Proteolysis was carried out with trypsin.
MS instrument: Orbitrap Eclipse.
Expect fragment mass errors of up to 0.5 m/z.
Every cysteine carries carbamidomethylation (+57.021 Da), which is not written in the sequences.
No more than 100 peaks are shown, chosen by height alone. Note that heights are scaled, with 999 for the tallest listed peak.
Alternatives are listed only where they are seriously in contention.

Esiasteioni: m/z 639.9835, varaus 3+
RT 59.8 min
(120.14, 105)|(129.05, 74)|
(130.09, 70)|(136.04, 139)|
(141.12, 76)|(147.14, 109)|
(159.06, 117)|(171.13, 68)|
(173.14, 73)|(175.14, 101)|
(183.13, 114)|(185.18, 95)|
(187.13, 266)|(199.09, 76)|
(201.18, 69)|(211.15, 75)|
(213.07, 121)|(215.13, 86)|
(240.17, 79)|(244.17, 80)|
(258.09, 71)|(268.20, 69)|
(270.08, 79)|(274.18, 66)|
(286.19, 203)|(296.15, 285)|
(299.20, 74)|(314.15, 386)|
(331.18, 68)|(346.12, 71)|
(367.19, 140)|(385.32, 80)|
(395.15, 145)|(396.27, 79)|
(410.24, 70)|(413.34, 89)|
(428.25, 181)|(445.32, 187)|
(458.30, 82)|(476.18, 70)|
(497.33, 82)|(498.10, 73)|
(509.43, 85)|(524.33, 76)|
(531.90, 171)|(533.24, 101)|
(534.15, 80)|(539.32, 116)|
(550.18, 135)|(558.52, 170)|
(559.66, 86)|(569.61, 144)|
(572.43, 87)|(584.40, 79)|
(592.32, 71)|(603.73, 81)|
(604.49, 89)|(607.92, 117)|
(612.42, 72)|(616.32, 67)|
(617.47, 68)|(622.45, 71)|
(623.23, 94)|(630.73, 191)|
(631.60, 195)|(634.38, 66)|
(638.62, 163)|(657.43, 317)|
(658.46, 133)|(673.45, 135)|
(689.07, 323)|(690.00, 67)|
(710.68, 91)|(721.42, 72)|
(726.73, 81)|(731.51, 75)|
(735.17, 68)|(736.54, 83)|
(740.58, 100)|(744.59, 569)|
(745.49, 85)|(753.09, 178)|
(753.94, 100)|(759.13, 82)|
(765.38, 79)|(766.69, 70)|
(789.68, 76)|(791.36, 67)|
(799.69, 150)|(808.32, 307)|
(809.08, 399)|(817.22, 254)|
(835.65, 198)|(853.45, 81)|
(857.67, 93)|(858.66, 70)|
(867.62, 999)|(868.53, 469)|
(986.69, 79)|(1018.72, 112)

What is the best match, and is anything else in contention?
GEVQQTCEELADLAARK
Conf.: high

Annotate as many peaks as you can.
147.14 y1, 159.06 a2, 187.13 b2, 268.20 b3-18, 286.19 b3, 445.32 y4, 524.33 b5-18, 558.52 y5 or y10^2+, 623.23 b11^2+, 673.45 y6, 689.07 y12^2+, 744.59 y7, 745.49 y7 isotope, 753.09 y13^2+, 808.32 b15^2+, 817.22 y14^2+, 857.67 y8 or y15-18^2+, 986.69 y9

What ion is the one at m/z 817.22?
The peak at m/z 817.22 belongs to y14^2+, i.e. the last 14 residues (QQTCEELADLAARK), charge 2+.

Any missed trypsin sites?
The missed-cleavage count is 1, with no cut after R16.

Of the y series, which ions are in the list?
y1, y4, y6, y7, y9, y12, y13 and y14.

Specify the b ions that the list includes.
b2, b3, b11 and b15.